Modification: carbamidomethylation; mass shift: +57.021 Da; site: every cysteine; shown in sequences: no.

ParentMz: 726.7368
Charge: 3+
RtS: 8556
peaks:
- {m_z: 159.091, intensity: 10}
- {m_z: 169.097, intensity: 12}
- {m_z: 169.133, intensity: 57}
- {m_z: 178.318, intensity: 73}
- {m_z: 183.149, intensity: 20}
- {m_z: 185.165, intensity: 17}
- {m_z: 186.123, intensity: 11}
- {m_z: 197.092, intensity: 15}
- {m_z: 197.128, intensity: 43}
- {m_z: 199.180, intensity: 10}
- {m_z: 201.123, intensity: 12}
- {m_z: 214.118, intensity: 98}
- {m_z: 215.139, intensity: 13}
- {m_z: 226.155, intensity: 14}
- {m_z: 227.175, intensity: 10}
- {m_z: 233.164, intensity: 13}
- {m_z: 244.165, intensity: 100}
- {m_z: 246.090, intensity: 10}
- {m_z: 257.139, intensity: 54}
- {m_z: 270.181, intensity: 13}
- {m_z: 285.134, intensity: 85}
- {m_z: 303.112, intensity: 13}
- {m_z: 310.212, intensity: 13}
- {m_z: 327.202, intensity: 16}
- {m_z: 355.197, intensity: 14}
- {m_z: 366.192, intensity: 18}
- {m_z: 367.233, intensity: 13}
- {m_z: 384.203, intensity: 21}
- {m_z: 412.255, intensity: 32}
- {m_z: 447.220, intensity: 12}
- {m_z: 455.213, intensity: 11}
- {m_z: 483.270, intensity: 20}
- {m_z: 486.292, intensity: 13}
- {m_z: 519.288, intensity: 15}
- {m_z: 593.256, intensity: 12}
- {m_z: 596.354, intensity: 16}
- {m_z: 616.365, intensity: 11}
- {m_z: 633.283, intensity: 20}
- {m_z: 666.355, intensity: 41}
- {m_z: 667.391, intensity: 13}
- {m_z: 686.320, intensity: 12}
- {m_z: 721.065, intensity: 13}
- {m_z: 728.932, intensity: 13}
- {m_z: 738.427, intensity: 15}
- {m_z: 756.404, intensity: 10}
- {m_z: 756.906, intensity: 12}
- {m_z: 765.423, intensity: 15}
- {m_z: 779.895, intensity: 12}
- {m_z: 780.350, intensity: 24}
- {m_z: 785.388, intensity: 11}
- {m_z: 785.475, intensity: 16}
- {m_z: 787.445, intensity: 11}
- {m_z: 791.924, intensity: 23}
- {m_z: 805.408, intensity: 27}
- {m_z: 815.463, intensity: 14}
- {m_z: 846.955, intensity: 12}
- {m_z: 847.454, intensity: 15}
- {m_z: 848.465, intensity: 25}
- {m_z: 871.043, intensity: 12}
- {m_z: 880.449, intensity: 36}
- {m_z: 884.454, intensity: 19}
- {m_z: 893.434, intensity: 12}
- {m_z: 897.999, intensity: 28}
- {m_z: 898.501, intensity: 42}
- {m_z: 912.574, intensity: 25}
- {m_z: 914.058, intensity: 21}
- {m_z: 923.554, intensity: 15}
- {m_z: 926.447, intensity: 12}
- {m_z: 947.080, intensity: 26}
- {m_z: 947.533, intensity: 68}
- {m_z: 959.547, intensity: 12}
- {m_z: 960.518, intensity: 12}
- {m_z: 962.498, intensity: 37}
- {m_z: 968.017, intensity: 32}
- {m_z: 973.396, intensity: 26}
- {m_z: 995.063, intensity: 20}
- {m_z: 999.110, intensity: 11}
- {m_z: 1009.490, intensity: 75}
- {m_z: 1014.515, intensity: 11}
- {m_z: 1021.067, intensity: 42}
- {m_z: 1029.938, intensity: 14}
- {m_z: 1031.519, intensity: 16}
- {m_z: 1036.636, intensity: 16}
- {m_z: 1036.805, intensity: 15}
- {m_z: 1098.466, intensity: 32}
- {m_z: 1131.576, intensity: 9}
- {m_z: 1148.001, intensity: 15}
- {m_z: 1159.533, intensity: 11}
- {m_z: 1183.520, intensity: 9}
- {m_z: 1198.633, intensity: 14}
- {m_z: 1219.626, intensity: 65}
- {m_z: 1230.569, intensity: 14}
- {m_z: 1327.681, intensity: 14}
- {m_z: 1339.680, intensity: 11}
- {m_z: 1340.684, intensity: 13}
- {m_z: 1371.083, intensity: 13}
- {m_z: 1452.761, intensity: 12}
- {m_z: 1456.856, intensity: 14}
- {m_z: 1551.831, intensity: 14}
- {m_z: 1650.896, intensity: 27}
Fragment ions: y2 +PK at 244.165; y4 +IE at 486.292; y9 at 1014.515; y11 +AL at 1198.633; y12 +E at 1327.681; y14++ +AL at 756.404; y15++ +A at 791.924; y16++ +L at 848.465; y17++ +V at 897.999; y18++ +V at 947.533; y19++ +F at 1021.067; b2 +HF at 285.134; b3 +V at 384.203; b4 +V at 483.270; b5 +L at 596.354; b6 +A at 667.391; b7 +A at 738.427; b16++ at 846.955; b18++ +IE at 968.017; y2-H2O at 226.155; y3-H2O at 355.197; y8-NH3 at 926.447; b3-H2O at 366.192; a2 at 257.139; p-NH3+++ at 721.065; y14++ 13C at 756.906; b16++ 13C at 847.454; y17++ 13C at 898.501
Top hit: HFVVLAALEALADRGEIEPK, probability 0.99
Mods: none; Elemental formula: C99H160N26O29; Monoisotopic mass: 2177.1845 Da; Bonds covered: 12 of 19; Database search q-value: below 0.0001; Order taken from the database: A10-L11, A12-E16, I17-E18, P19-K20

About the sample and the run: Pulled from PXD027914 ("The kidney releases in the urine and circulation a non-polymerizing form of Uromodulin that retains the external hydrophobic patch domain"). The sample: organism: Homo sapiens; method: Orbitrap Fusion Lumos, trypsin digest, EThcD. Proteolytic enzyme: trypsin. Fragmentation technique: HCD.